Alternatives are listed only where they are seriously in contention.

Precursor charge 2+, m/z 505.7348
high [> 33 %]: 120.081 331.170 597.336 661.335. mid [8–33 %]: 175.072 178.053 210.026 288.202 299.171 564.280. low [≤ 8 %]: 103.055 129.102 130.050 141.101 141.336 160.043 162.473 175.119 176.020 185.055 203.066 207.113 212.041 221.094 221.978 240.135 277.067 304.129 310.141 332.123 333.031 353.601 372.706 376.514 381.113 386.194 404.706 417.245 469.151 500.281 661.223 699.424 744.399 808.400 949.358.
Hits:
1. DSFPM[Oxidation]EIR, 0.90
2. DSFPM[Oxidation]ELR, 0.10
Calculated mass: 1009.4539 Da; Share of listed intensity explained: 76%; Observed mass: 1009.455 Da; Peptide ends: one end was not made by the enzyme; Residues the ladder does not order: D1-S2
Labelled peaks, taking the likeliest candidate: 175.12 -> y1; 288.20 -> y2; 417.25 -> y3; 564.28 -> y4; 661.34 -> y5; 331.17 -> y5++; 808.40 -> y6; 404.71 -> y6++; 203.07 -> b2; 500.28 -> y4-CH4SO; 597.34 -> y5-CH4SO; 299.17 -> y5-CH4SO++; 744.40 -> y6-CH4SO; 372.71 -> y6-CH4SO++; 185.06 -> b2-H2O; 332.12 -> b3-H2O; 175.07 -> a2; 120.08 -> immonium F

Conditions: Cleavage enzyme: trypsin. Spectra were recorded on Q Exactive using HCD fragmentation.